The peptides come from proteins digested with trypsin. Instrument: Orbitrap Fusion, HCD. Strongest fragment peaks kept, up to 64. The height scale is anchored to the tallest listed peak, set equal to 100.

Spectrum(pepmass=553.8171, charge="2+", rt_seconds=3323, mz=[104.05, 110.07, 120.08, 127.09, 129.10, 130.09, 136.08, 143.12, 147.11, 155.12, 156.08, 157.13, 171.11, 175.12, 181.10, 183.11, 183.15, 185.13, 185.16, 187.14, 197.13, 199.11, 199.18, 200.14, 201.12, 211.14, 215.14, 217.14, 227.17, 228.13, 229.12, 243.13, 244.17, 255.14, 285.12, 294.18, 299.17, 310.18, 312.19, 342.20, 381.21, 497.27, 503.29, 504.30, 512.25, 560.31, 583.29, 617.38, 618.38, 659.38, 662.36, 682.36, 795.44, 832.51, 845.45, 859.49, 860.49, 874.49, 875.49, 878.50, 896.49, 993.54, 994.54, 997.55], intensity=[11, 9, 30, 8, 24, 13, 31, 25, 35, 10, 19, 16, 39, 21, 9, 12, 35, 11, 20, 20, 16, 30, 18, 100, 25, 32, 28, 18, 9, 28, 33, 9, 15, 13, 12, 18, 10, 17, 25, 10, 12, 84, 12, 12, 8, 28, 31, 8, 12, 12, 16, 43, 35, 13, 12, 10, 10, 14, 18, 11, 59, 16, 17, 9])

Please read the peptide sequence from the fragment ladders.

The precursor is at m/z 553.8171, its charge is 2+, and its neutral mass is 1105.620 Da.

y ladder, starting at 19.018 for water plus a proton, read from the C-terminus:
y1 147.11: +128.09 = K
y2 310.18: +163.07 = Y
y3 381.21: +71.03 = A
y4 512.25: +131.04 = M
y5 583.29: +71.04 = A
y6 682.36: +99.07 = V
y7 795.44: +113.08 = L/I
y8 896.49: +101.05 = T
y9 993.54: +97.05 = P
Gap between the last y ion and the whole peptide (MH+): 113.09 = L/I

b ions read from the N-terminal end; the starting point is a proton (1.007):
b2 211.14: +210.13 = tentatively L/I + P, order unknown
b3 312.19: +101.05 = T

LPTLVAMAYK matches; calculated mass 1105.621 Da. The mass differences alone cannot distinguish L from I.

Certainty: 99%
Peak assignments: immonium M = 104.05; y1-H2O = 129.10; y1-NH3 = 130.09; immonium Y = 136.08; y1 = 147.11; a2 = 183.15; b2 = 211.14; b3-H2O = 294.18; y2 = 310.18; b3 = 312.19; y3 = 381.21; y9²⁺ = 497.27; y4 = 512.25; y5 = 583.29; y6 = 682.36; y7 = 795.44; y8 = 896.49; y9 = 993.54; y9+i = 994.54